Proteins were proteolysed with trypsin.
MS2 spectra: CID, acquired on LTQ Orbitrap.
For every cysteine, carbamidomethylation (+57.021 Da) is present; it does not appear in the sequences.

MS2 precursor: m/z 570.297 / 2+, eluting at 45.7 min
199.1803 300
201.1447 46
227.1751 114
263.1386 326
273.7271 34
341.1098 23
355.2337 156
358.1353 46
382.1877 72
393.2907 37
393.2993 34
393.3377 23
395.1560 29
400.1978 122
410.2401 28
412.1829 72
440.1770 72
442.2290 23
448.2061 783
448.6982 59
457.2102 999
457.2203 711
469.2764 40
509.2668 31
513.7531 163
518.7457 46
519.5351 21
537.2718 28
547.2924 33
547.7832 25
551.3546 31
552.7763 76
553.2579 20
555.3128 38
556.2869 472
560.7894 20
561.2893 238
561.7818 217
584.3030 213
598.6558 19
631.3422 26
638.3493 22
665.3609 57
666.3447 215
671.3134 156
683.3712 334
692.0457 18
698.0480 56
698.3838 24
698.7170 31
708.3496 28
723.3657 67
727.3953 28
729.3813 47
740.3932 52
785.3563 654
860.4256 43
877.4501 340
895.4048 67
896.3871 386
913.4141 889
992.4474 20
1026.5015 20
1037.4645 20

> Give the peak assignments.
263.1386 [y2 +PF], 400.1978 [y3 +H], 457.2203 [y4 +G], 556.2869 [y5 +V], 671.3134 [y6 +D], 785.3563 [y7 +N], 913.4141 [y8 +Q], 457.2102 [y8²⁺], 1026.5015 [y9 +I], 513.7531 [y9²⁺], 227.1751 [b2 +LI], 355.2337 [b3 +Q], 469.2764 [b4 +N], 584.3030 [b5 +D], 683.3712 [b6 +V], 740.3932 [b7 +G], 877.4501 [b8 +H], 382.1877 [y3-H2O], 895.4048 [y8-H2O], 896.3871 [y8-NH3], 448.2061 [y8-H2O²⁺], 448.6982 [y8-NH3²⁺], 665.3609 [b6-H2O], 666.3447 [b6-NH3], 723.3657 [b7-NH3], 860.4256 [b8-NH3], 199.1803 [a2], 561.2893 [precursor-H2O²⁺], 561.7818 [precursor-NH3²⁺], 358.1353 [int QND]

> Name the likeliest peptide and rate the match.
LIQNDVGHPF [99%]